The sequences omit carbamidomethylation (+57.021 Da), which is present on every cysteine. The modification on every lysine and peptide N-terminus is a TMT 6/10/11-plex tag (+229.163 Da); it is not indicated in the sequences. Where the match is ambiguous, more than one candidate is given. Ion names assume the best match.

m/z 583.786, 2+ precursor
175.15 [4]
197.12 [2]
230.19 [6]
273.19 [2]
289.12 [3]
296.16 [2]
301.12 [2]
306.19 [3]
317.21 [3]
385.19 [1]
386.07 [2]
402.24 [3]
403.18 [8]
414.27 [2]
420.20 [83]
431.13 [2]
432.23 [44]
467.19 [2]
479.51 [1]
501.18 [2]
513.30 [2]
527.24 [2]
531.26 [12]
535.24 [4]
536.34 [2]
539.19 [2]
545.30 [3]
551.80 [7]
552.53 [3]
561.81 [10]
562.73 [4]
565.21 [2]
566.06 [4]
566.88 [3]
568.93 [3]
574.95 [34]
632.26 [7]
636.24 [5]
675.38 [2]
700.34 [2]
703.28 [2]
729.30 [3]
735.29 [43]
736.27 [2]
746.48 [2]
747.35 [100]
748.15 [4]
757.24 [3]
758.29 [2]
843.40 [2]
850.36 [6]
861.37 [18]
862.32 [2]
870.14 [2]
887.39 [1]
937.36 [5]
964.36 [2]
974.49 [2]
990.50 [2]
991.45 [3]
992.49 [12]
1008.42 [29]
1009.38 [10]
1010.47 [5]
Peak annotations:
- 175.15: y1
- 306.19: y2
- 317.21: b1
- 402.24: y3-H2O
- 403.18: y3-NH3
- 420.20: y3
- 432.23: b2
- 531.26: b3
- 535.24: y4
- 574.95: parent-H2O²⁺
- 632.26: b4
- 636.24: y5
- 729.30: b5-H2O
- 735.29: y6
- 736.27: y6 iso1
- 747.35: b5
- 850.36: y7
- 861.37: b6
- 862.32: b6 iso1
- 992.49: b7
Candidate: SDVTDNMR
Reliability: 0.99
Modifications: only the fixed ones
Chemical formula: C43[13C]4H80N13[15N]O18S
Monoisotopic mass: 1165.5600 Da
Matched intensity: 72%
Bonds covered: 7 of 7
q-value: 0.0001
Protein's organism: Rattus norvegicus
Termini: one end was not made by the enzyme

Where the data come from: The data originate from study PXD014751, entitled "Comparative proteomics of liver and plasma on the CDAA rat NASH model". This sample is of Rattus norvegicus origin. The sample: strain: Han Wistar (RjHan:WI); time: 12 weeks on diet; diet: CDAA and CSAA animals mixed in one TMT plex. Digestion of the proteins employed trypsin. Instrument: Orbitrap Fusion Lumos (fragmentation by CID). Fragment masses are of low resolution, good to about 0.5 m/z.